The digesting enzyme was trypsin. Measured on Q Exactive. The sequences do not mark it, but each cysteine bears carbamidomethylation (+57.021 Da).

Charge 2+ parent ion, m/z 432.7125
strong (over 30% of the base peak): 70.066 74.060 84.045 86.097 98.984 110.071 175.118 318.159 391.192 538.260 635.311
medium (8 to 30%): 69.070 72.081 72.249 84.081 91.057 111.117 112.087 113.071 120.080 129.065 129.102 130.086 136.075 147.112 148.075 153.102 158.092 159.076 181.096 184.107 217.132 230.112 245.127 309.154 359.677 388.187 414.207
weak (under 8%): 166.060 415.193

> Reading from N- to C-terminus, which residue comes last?
R, that is, arginine.

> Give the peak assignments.
y1	175.118
y3	391.192
y4	538.260
y5	635.311
y5^2+	318.159
b2	129.065
b3	230.112
y1-17	158.092
y6-18^2+	359.677
y7-18^2+	388.187
b4-18	309.154
internal GT	159.076
internal PF-28	217.132
internal PF	245.127
P immonium	70.066
T immonium	74.060
R-17 immonium	112.087
F immonium	120.080

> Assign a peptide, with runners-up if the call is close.
AGTPFTDR (confident, 99%)

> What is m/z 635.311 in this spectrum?
At m/z 635.311: y5, corresponding to the last 5 residues (PFTDR), charge 1+.